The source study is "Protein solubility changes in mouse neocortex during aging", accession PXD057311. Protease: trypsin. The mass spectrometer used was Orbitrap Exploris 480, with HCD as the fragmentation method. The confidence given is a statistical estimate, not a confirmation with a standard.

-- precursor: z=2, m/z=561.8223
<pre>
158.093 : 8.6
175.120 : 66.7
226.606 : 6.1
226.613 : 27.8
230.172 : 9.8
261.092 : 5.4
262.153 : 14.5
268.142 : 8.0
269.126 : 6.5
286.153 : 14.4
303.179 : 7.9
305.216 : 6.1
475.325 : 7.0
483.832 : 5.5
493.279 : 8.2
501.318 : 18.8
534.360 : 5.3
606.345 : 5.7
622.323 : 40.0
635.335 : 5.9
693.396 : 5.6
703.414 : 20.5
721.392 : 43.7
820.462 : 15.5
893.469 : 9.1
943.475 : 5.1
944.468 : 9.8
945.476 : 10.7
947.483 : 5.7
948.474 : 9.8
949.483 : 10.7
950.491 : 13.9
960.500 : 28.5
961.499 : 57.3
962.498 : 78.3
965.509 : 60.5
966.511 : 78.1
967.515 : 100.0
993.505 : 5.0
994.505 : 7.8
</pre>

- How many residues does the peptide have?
  A total of 7 residues.

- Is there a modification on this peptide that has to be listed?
  Reportable modification: yes; a TMTpro tag on the N-terminus.

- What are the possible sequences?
  (+304.21)-GMEVVQR [0.99]

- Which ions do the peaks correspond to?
  158.093 y1-NH3 | 175.120 y1 | 286.153 y2-NH3 | 303.179 y2 | 305.216 cleaved tag | 493.279 b2 | 501.318 y4 | 622.323 b3 | 693.396 a4 | 721.392 b4 | 820.462 b5